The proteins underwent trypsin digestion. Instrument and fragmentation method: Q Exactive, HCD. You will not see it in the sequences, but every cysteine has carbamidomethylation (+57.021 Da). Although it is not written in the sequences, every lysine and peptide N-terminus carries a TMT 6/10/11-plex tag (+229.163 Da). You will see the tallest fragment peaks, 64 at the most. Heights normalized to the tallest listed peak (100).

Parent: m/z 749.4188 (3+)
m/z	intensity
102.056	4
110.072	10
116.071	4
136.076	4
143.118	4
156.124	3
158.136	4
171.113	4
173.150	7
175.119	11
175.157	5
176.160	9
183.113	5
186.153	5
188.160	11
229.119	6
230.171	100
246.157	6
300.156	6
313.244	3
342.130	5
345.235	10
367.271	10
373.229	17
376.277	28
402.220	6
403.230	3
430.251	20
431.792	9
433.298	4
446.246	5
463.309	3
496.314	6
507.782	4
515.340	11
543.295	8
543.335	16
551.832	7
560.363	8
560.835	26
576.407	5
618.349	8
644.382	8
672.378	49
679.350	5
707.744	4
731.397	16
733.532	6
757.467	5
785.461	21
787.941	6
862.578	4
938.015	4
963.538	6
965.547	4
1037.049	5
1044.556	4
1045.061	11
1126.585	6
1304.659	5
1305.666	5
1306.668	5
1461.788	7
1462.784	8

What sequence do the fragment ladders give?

Precursor (3+) at m/z 749.4188: neutral mass 2245.235 Da.

y series read C-terminus first; origin at water plus a proton (19.018):
y1 376.277: +357.259 = K(+229.16)
y2 733.532: +357.255 = K(+229.16)
y3 862.578: +129.046 = E
y? 1461.788: +599.210 = a gap, left open
The whole peptide (MH+) lies 784.45 above the last y ion, matching a gap, left open

b fragments, read from the N-terminus, starting with one proton (1.007):
b1 373.229: +372.222 = E(+14.02) with the terminal +229.16
b2 430.251: +57.022 = G
b3 543.335: +113.084 = L/I
b4 672.378: +129.043 = E
b5 785.461: +113.083 = L/I
b? 1126.585: +341.124 = a gap, left open

Joining the ladders at b 1126.585 and y 862.578: 258.09 = perhaps E + E

Result: E[Methyl]GLEL{341.124}{258.09}EKK, incomplete where a mass is shown. Each L may be isoleucine.

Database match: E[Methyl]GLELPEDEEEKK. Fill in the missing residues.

- PED: calculated 341.122, observed 341.124
- EE: calculated 258.085, observed 258.09
Its calculated mass is 2245.230 Da, and the precursor gives 2245.235.

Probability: 0.90
Marked peaks: 230.171 intact tag, 672.378 b4, 376.277 y1, 560.835 y5++, 785.461 b5, 430.251 b2, 373.229 b1, 543.335 b3, 731.397 y8++, 515.340 a3, 345.235 a1, 367.271 y2++, 431.792 y3++, 618.349 y6++, 1462.784 y8 isotope, 644.382 a4, 1461.788 y8, 551.832 y5-H2O++, 496.314 y4++, 300.156 int(GLE), 1126.585 b8, 733.532 y2, 787.941 y9++, 342.130 int(PED), 757.467 a5, 171.113 int(GL), 143.118 int(GL-CO), 102.056 E immonium, 862.578 y3